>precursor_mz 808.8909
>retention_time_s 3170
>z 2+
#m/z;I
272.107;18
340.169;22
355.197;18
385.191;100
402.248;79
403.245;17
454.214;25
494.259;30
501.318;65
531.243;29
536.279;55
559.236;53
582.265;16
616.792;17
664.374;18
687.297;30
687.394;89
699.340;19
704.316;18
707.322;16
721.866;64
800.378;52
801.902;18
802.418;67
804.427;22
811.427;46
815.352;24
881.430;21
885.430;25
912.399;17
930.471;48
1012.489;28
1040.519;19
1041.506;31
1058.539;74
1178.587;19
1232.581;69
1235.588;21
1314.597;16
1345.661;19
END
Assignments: 402.248 is y3, 501.318 is y4, 687.394 is y5, 802.418 is y6, 930.471 is y7, 1058.539 is y8, 1232.581 is y9, 616.792 is y9²⁺, 1345.661 is y10, 721.866 is y11²⁺, 272.107 is b2, 385.191 is b3, 559.236 is b4, 687.297 is b5, 815.352 is b6, 1314.597 is b10, 1040.519 is y8-H2O, 1041.506 is y8-NH3, 531.243 is a4, 800.378 is precursor-NH3²⁺
Leading candidate: C(pam)PLC(pam)QQDWVVQR
Probability: 99%
Chemical formula: C69H109N21O20S2
Calculated mass: 1615.7599 Da
Intensity explained: 67%
Cleavages seen: 10 of 11
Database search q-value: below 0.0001
Source protein: RING-box protein 2 (RNF7, Q9UBF6)
Residues: 99-110
Organism: Homo sapiens
Precursor neutral mass: 1615.767 Da
Stretches of unproven order: Q11-R12

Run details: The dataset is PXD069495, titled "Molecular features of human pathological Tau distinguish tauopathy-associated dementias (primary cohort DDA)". Organism of origin: Homo sapiens. Recorded for this sample: material: cerebral cortex; clinical group: Alzheimer disease; extract: sarkosyl-insoluble fraction. The proteins had been digested by trypsin. Spectrometer: timsTOF Pro.